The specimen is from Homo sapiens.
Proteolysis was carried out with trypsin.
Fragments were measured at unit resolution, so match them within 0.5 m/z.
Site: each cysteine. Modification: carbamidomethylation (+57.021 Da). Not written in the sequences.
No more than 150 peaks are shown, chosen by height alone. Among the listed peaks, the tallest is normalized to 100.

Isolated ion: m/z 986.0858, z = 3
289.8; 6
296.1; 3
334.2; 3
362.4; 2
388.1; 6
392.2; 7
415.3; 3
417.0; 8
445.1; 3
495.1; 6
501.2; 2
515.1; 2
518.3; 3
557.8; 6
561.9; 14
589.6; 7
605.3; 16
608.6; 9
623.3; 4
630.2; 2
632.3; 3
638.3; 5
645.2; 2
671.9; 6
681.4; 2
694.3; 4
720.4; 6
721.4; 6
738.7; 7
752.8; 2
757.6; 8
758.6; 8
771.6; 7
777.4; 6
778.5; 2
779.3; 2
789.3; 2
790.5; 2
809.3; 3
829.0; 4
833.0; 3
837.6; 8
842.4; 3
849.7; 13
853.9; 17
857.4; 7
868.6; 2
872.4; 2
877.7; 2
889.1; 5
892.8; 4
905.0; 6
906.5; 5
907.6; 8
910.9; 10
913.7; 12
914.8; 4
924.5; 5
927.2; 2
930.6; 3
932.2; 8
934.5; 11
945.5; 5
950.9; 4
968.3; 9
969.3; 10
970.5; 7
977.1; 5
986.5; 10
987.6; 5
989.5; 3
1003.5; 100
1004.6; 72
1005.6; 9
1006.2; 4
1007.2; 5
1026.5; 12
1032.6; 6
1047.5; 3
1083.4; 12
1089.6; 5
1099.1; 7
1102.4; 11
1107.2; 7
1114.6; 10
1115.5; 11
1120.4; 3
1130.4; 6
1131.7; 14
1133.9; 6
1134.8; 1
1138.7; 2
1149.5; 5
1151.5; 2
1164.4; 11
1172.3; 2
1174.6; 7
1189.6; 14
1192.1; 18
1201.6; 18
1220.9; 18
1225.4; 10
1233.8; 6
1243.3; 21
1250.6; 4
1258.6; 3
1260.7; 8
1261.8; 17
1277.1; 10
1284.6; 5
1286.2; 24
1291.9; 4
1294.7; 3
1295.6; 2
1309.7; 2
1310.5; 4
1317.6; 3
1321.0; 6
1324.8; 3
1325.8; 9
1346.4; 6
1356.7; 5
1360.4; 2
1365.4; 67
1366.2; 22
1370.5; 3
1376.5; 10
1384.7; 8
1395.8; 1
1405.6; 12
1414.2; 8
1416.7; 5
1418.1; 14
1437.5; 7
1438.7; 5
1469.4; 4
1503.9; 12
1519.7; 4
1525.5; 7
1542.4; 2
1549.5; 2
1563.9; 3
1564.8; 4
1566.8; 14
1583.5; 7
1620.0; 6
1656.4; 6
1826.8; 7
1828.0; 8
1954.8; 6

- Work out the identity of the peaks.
  y5 = 605.3, y6 +D = 720.4, y7 +G = 777.4, y8 +E = 906.5, y9 +P = 1003.5, y10 +Q = 1131.7, y11 +E = 1260.7, y13 +GV = 1416.7, y14 +F = 1563.9, y19(2+) = 1099.1, y21(2+) +GE = 1192.1, y22(2+) +G = 1220.9, y24(2+) +CE = 1365.4, b3 +NIC = 388.1, b10 = 1151.5, b16(2+) = 913.7, b25(2+) = 1405.6, y10-NH3 = 1114.6, y15-H2O(2+) = 837.6, b12-NH3 = 1376.5, y7+i = 778.5, y9+i = 1004.6

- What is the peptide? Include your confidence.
  - NICEGGEEM(+15.99)DNKFGVEQPEGDEDLTK (0.99)

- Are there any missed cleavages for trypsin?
  Yes: after K12 (1 in all).

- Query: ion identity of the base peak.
  The signal at m/z 1003.5 corresponds to y9, namely the last 9 residues (PEGDEDLTK), charge 1+.